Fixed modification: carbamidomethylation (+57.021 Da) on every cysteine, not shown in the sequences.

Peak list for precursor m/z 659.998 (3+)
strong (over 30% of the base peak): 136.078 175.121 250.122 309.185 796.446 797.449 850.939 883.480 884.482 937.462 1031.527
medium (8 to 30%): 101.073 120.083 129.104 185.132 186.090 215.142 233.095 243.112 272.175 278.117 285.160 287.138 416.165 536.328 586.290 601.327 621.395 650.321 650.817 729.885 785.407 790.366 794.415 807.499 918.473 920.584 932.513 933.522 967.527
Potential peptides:
- NYNQANEIIKEAENAEK (0.90)
Calculated mass: 1976.9439 Da
Backbone bonds with an ion: 4 of 16
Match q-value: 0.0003
Source protein: FAD-dependent oxidoreductase (RAK27_07505, A0AAW9JV79)
Location: 133-149
Protein's organism: Carnobacterium maltaromaticum
Neutral mass: 1976.972 Da
Peak labels: 101.073 is immonium Q | 129.104 is y1-H2O | 136.078 is immonium Y | 250.122 is a2 | 278.117 is b2 | 650.321 is b11-H2O++ | 650.817 is b11-NH3++ | 729.885 is y13++ | 785.407 is y14-NH3++ | 790.366 is y7 | 850.939 is y15++ | 918.473 is y8
Likely also present: GAGTM(ox)SPYTFLR (2+, m/z 658.83): 175.121 is y1 | 186.090 is b3 | 287.138 is b4 | 536.328 is y4 | 796.446 is y6 | 883.480 is y7

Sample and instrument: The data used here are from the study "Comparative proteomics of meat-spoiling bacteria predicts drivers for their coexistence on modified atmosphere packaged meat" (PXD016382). Conditions of this sample: material: bacterial cells; medium: meat simulation medium; time: exponential growth phase. The proteins were cleaved with trypsin. MS instrument: Q Exactive HF-X | fragmentation: HCD.